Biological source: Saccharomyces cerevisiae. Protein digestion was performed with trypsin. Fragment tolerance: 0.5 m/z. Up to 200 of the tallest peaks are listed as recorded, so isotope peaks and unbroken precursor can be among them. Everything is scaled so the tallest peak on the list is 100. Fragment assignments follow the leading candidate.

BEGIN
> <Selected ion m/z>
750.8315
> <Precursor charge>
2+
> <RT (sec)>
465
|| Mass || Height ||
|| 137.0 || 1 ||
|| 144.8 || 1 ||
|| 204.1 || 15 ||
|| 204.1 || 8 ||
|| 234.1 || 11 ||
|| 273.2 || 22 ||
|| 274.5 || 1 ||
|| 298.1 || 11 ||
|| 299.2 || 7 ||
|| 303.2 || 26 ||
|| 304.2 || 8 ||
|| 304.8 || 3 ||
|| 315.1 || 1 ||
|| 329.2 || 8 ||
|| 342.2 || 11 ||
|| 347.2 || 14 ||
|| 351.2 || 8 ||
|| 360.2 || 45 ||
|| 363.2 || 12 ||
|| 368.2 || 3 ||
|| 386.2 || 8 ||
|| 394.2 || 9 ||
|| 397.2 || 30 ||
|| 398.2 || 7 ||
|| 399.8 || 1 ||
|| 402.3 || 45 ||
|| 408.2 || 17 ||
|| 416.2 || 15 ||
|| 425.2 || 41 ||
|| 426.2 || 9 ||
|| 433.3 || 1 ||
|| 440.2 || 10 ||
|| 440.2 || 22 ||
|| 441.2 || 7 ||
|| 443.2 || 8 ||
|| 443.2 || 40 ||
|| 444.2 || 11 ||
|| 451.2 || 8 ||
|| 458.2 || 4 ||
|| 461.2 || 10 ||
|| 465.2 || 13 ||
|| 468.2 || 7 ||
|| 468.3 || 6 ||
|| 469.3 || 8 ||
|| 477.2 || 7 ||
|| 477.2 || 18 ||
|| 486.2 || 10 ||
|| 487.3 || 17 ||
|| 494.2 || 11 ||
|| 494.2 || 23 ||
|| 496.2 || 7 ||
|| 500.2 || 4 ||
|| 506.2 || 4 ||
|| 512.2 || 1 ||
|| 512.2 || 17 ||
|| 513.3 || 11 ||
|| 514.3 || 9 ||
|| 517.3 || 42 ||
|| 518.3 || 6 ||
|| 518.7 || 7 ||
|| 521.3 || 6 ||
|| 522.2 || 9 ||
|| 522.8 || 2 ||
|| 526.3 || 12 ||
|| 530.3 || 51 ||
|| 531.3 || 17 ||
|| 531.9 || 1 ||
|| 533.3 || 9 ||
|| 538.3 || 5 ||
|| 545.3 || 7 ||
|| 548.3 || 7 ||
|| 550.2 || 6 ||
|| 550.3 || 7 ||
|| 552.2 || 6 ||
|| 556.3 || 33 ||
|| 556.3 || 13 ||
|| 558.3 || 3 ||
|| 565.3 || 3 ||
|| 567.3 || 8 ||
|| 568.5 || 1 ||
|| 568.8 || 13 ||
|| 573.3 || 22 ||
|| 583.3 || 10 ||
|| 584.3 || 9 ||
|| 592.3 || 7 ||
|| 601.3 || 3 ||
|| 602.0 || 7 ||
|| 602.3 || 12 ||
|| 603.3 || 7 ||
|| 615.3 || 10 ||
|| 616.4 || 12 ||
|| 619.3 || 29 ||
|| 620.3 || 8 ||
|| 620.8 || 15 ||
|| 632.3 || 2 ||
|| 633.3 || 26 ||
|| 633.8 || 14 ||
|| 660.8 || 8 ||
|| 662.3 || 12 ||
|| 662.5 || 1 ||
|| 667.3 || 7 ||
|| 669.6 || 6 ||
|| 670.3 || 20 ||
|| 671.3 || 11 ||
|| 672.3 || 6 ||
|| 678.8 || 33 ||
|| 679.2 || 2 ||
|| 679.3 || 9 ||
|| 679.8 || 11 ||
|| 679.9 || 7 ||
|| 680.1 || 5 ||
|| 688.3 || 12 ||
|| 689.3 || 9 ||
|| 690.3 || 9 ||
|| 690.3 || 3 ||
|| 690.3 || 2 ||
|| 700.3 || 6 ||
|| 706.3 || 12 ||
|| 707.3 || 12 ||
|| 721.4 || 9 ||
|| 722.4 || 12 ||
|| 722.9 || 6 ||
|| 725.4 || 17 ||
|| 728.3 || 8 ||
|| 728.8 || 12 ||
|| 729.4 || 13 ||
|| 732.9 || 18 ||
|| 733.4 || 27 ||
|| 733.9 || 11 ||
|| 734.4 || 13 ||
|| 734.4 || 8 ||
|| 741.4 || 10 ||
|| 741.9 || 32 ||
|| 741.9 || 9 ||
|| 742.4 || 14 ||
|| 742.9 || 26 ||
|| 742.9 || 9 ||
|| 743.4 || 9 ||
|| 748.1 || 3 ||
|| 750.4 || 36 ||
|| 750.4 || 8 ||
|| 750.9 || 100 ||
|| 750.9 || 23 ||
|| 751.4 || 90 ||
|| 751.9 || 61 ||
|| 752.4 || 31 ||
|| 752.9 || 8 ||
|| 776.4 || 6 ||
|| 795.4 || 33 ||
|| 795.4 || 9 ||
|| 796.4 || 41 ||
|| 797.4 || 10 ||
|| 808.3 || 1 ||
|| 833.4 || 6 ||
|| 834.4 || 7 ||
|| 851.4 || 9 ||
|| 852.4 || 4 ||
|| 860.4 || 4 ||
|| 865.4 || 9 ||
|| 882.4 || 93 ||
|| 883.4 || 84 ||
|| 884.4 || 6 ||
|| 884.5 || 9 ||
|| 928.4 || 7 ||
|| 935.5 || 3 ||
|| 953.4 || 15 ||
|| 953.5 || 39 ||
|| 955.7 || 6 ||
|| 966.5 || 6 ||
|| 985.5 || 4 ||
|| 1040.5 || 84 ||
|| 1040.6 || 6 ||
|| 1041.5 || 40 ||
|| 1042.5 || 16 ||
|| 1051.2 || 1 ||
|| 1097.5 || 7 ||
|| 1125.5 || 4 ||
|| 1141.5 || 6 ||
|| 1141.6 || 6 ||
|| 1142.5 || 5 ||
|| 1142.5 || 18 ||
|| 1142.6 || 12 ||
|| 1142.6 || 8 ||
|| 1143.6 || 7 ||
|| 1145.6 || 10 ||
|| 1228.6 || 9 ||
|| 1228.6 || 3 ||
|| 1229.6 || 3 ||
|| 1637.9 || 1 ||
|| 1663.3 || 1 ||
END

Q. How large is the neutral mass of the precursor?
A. With 1.00728 as the proton mass, (m/z − 1.00728) × 2 = 1499.648 Da.

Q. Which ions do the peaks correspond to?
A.
303.2	y2
402.3	y3
517.3	y4
632.3	y5
795.4	y6
882.4	y7
953.5	y8
477.2	y8(2+)
1040.5	y9
1141.6	y10
1228.6	y11
678.8	y12(2+)
722.4	y13(2+)
273.2	b3
360.2	b4
461.2	b5
548.3	b6
619.3	b7
706.3	b8
500.2	y4-NH3
865.4	y7-NH3
935.5	y8-H2O
342.2	b4-H2O
443.2	b5-H2O
530.3	b6-H2O
601.3	b7-H2O
602.3	b7-NH3
688.3	b8-H2O
851.4	b9-H2O
966.5	b10-H2O
741.9	parent-H2O(2+)
518.3	y4 isotope
620.3	b7 isotope
1142.5	y10 isotope

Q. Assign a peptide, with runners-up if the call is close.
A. {"GSQSTSASYDDVQR": 0.99}

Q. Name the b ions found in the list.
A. b3, b4, b5, b6, b7 and b8.